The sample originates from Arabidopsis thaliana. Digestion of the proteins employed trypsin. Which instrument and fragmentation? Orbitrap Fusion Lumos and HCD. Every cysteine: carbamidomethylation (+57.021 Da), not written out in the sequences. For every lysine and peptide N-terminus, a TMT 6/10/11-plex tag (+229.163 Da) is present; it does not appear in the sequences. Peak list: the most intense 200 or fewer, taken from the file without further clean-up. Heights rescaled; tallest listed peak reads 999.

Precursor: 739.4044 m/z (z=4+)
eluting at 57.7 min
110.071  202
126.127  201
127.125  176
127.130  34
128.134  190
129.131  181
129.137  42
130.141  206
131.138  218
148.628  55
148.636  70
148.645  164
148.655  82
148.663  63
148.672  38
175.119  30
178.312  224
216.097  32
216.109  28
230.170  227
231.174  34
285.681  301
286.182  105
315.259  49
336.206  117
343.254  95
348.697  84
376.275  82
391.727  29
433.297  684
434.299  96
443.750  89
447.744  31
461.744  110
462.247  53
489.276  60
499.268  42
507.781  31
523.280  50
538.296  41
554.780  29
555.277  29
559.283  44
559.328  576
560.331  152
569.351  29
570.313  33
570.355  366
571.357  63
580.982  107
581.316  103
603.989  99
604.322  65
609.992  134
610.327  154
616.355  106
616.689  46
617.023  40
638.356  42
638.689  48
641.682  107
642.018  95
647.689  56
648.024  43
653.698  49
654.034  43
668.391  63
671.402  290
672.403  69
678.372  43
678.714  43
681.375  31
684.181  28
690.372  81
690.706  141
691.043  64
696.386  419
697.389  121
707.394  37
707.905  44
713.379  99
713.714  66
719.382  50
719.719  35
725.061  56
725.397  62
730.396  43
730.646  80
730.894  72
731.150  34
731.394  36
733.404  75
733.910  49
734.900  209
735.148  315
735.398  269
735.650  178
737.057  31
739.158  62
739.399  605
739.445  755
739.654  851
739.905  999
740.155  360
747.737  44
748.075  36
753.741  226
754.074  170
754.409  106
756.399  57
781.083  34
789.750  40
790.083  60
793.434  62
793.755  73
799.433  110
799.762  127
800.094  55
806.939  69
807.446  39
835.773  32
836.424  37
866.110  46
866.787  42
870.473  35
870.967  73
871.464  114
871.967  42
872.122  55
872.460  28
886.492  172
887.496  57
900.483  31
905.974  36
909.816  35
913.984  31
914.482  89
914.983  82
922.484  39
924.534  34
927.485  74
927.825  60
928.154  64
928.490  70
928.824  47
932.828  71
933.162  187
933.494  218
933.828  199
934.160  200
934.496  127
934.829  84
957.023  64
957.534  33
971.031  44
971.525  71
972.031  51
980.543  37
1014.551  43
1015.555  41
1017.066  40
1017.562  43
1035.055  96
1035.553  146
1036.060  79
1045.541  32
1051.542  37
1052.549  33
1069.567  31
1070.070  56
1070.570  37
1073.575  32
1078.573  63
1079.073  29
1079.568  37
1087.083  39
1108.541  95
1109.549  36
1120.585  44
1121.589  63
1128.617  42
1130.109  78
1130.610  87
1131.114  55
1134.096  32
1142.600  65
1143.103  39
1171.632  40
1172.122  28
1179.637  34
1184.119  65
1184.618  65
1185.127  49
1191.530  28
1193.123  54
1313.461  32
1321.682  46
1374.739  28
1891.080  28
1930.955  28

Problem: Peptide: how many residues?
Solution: 20 amino acid residues.

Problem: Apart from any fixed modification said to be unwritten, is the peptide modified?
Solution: Nope.

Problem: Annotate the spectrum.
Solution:
m/z 376.275: y1 +K
m/z 433.297: y2 +G
m/z 570.355: y3 +H
m/z 285.681: y3 2+
m/z 671.402: y4 +T
m/z 336.206: y4 2+
m/z 886.492: y6 +SQ
m/z 443.750: y6 2+
m/z 1014.551: y7 +Q
m/z 507.781: y7 2+
m/z 616.355: y12 3+
m/z 1017.066: y14 2+ +AD
m/z 678.372: y14 3+
m/z 1130.109: y16 2+ +PE
m/z 753.741: y16 3+
m/z 799.433: y17 3+ +H
m/z 343.254: b1 +I
m/z 559.328: b3 +TD
m/z 696.386: b4 +H
m/z 348.697: b4 2+
m/z 793.434: b5 +P
m/z 922.484: b6 +E
m/z 461.744: b6 2+
m/z 1108.541: b8 +AD
m/z 554.780: b8 2+
m/z 733.404: b9 2+ +K
m/z 489.276: b9 3+
m/z 806.939: b10 2+ +F
m/z 538.296: b10 3+
m/z 870.967: b11 2+ +Q
m/z 580.982: b11 3+
m/z 914.482: b12 2+ +S
m/z 609.992: b12 3+
m/z 971.031: b13 2+ +L
m/z 647.689: b13 3+
m/z 1035.055: b14 2+ +Q
m/z 690.372: b14 3+
m/z 1078.573: b15 2+ +S
m/z 719.382: b15 3+
m/z 1142.600: b16 2+ +Q
m/z 1193.123: b17 2+ +T
m/z 499.268: y7-NH3 2+
m/z 1121.589: y16-NH3 2+
m/z 905.974: b12-NH3 2+
m/z 1069.567: b15-H2O 2+
m/z 1134.096: b16-NH3 2+
m/z 1184.119: b17-H2O 2+
m/z 315.259: a1
m/z 668.391: a4
m/z 734.900: prec-H2O 4+
m/z 735.148: prec-NH3 4+
m/z 739.399: prec 4+
m/z 216.097: int QS
m/z 110.071: immonium H
m/z 230.170: whole tag
m/z 126.127: tag reporter
m/z 127.125: tag reporter
m/z 127.130: tag reporter
m/z 128.134: tag reporter
m/z 129.131: tag reporter
m/z 129.137: tag reporter
m/z 130.141: tag reporter
m/z 131.138: tag reporter
m/z 231.174: whole tag isotope
m/z 286.182: y3 2+ isotope
m/z 434.299: y2 isotope
m/z 462.247: b6 2+ isotope
m/z 555.277: b8 2+ isotope
m/z 560.331: b3 isotope
m/z 571.357: y3 isotope
m/z 581.316: b11 3+ isotope
m/z 610.327: b12 3+ isotope
m/z 616.689: y12 3+ isotope
m/z 617.023: y12 3+ 2nd isotope
m/z 648.024: b13 3+ isotope
m/z 672.403: y4 isotope
m/z 690.706: b14 3+ isotope
m/z 691.043: b14 3+ 2nd isotope
m/z 697.389: b4 isotope
m/z 719.719: b15 3+ isotope
m/z 733.910: b9 2+ isotope
m/z 735.398: prec-NH3 4+ isotope
m/z 735.650: prec-NH3 4+ 2nd isotope
m/z 739.654: prec 4+ isotope
m/z 739.905: prec 4+ 2nd isotope
m/z 740.155: prec 4+ 3rd isotope
m/z 754.074: y16 3+ isotope
m/z 754.409: y16 3+ 2nd isotope
m/z 799.762: y17 3+ isotope
m/z 800.094: y17 3+ 2nd isotope
m/z 807.446: b10 2+ isotope
m/z 871.464: b11 2+ isotope
m/z 871.967: b11 2+ 2nd isotope
m/z 887.496: y6 isotope
m/z 914.983: b12 2+ isotope
m/z 971.525: b13 2+ isotope
m/z 972.031: b13 2+ 2nd isotope
m/z 1015.555: y7 isotope
m/z 1017.562: y14 2+ isotope
m/z 1035.553: b14 2+ isotope
m/z 1036.060: b14 2+ 2nd isotope
m/z 1070.070: b15-H2O 2+ isotope
m/z 1070.570: b15-H2O 2+ 2nd isotope
m/z 1079.073: b15 2+ isotope
m/z 1079.568: b15 2+ 2nd isotope
m/z 1109.549: b8 isotope
m/z 1130.610: y16 2+ isotope
m/z 1131.114: y16 2+ 2nd isotope
m/z 1143.103: b16 2+ isotope
m/z 1184.618: b17-H2O 2+ isotope
m/z 1185.127: b17-H2O 2+ 2nd isotope

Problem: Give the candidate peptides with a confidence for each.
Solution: ITDHPEADKFQSLQSQTHGK
Chance of being right: 99%

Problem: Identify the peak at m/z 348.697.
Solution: The peak at m/z 348.697 is b4 2+: the first 4 residues (ITDH), charge 2+.

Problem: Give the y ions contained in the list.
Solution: y1, y2, y3, y4, y6, y7, y12, y14, y16 and y17.

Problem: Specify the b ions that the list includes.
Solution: b1, b3, b4, b5, b6, b8, b9, b10, b11, b12, b13, b14, b15, b16 and b17.

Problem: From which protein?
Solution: (thale cress) hypothetical protein (At4g37300, A0A7G2F438), residues 57 to 76; number of other genes with the same peptide: 1.